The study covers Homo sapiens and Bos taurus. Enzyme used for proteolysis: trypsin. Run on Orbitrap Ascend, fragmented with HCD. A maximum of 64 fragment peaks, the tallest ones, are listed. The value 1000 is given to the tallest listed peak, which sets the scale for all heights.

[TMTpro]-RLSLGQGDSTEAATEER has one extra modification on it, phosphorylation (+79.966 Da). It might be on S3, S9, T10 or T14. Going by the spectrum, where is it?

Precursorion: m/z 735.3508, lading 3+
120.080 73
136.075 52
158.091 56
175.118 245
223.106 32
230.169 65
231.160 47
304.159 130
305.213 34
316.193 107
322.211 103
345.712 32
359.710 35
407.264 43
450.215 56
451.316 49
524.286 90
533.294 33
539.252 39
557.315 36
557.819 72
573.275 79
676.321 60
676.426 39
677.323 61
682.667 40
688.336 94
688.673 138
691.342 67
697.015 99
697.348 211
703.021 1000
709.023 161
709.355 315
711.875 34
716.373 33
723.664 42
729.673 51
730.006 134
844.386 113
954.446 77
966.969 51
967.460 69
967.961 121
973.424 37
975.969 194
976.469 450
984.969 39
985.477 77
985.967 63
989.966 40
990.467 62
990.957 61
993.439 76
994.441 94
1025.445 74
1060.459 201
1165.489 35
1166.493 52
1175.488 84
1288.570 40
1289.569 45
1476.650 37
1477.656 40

Assigned site S3: [TMTpro]-RLS[Phospho]LGQGDSTEAATEER. Supporting ion data: y9 at 993.439 and y11 at 1165.489. Fit: S3, not S9. Judged by y9 at 993.439 and y11 at 1165.489, the fit is to S3 and not to T10. A modification at S3 accounts for y6 at 676.321, y9 at 993.439 and y11 at 1165.489, whereas one at T14 does not.

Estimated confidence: confident, 99%
Annotation: 158.09 -> y1-NH3, 175.12 -> y1, 231.16 -> b1++, 304.16 -> y2, 305.21 -> intact tag, 322.21 -> b3-H3PO4++, 407.26 -> b5-H3PO4++, 557.32 -> b8-H3PO4++, 676.32 -> y6, 691.34 -> b10-H2O++, 729.67 -> prec-NH3+++, 993.44 -> y9, 994.44 -> y9 M+1, 1165.49 -> y11